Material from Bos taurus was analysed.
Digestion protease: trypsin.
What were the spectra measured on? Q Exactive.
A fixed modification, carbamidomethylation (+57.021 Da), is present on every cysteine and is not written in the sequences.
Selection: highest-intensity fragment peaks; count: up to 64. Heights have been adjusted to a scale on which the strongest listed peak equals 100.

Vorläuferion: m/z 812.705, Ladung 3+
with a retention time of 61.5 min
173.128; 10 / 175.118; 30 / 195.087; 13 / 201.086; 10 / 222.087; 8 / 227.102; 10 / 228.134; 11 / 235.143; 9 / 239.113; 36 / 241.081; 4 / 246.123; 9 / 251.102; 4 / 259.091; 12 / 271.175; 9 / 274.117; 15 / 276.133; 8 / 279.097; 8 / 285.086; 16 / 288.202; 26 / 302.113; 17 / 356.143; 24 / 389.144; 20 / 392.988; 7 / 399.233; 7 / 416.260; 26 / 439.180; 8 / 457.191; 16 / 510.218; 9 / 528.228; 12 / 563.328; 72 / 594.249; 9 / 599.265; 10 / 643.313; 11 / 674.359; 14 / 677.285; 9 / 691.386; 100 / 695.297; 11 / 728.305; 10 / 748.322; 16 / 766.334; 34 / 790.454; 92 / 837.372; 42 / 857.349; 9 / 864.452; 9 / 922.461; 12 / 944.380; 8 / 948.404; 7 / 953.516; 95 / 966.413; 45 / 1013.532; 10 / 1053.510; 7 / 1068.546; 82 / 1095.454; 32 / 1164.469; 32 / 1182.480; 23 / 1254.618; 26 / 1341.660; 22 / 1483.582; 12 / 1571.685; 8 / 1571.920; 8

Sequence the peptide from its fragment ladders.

The precursor's neutral mass is 2435.093 Da, given m/z 812.705 and charge 3+.

Here is the y series, read from the C-terminus and starting from water plus a proton (19.018):
y1 175.118: +156.100 = R
y2 288.202: +113.084 = L/I
y3 416.260: +128.058 = Q
y4 563.328: +147.068 = F
y5 691.386: +128.058 = Q
y6 790.454: +99.068 = V
y7 953.516: +163.062 = Y
y8 1068.546: +115.030 = D
y9 1254.618: +186.072 = W
y10 1341.660: +87.042 = S
Remainder from the last y ion to MH+: 1094.44 = an unassigned stretch

Here is the b series, read from the N-terminus and starting from a proton (1.007):
b2 239.113: +238.106 = possibly H + T
b ion 594.249: +355.136 = an unassigned stretch
b ion 695.297: +101.048 = T
b ion 766.334: +71.037 = A
b ion 837.372: +71.038 = A
b ion 966.413: +129.041 = E
b ion 1095.454: +129.041 = E
b ion 1182.480: +87.026 = S
b ion 1483.582: +301.102 = possibly D + W

Reading, N- to C-terminus: <238.106><355.136>TAAEESWDYVQFQLR (unresolved stretches are given as masses). Mass does not tell L from I, so L stands for either.

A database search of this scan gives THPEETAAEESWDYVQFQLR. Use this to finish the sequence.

TH weighs 238.107, for the gap of 238.106.
PEE weighs 355.138, for the gap of 355.136.
Whole peptide: calculated 2435.103 Da, measured 2435.093.

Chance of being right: 99%
Annotated peaks:
175.118	y1
201.086	int(AE)
227.102	int(PE)
228.134	int(VQ)
239.113	b2
241.081	int(EE-H2O)
246.123	int(SW-CO)
251.102	int(DY-CO)
259.091	int(EE)
271.175	y2-NH3
274.117	int(SW)
276.133	int(QF)
279.097	int(DY)
288.202	y2
302.113	int(WD)
356.143	int(PEE)
389.144	int(SWD)
399.233	y3-NH3
416.260	y3
457.191	int(PEET)
528.228	int(PEETA)
563.328	y4
594.249	b5
599.265	int(PEETAA)
674.359	y5-NH3
677.285	b6-H2O
691.386	y5
695.297	b6
748.322	b7-H2O
766.334	b7
790.454	y6
837.372	b8
948.404	b9-H2O
953.516	y7
966.413	b9
1068.546	y8
1095.454	b10
1164.469	b11-H2O
1182.480	b11
1254.618	y9
1341.660	y10
1483.582	b13